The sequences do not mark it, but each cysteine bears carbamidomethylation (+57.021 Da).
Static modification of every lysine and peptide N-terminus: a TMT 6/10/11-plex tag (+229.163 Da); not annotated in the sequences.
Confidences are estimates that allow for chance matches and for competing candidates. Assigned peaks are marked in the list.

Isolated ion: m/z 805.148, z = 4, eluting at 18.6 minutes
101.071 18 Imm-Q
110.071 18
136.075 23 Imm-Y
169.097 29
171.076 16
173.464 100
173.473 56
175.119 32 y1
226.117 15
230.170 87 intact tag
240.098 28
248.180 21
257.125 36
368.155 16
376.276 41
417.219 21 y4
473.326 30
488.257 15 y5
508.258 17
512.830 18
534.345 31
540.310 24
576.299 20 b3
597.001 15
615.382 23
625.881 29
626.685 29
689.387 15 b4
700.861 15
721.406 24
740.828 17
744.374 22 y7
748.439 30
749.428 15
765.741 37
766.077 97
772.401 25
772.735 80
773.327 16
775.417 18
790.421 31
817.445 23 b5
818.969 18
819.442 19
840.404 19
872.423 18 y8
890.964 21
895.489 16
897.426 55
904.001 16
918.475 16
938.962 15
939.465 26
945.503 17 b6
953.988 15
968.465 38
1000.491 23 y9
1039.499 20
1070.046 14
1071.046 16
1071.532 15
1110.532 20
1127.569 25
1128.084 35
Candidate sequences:
1. QAM[Oxidation]LQQQQQAYQAAQQQQQQQAGGQR - 90%
Calculated monoisotopic mass: 3216.5646 Da
Intensity explained: 19%
Precursor neutral mass: 3216.563 Da
Order taken from the database: Q1-M3, Q7-Q17, G23-Q25

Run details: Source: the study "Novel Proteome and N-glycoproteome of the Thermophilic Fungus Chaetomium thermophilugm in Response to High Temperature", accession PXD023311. Sampled organism(s): Thermochaetoides thermophila. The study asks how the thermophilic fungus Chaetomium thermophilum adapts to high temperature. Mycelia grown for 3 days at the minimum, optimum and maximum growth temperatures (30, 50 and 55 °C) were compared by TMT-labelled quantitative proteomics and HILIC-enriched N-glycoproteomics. Enzyme used for proteolysis: trypsin. For these measurements the instrument was Q Exactive Plus and fragmentation was done by HCD.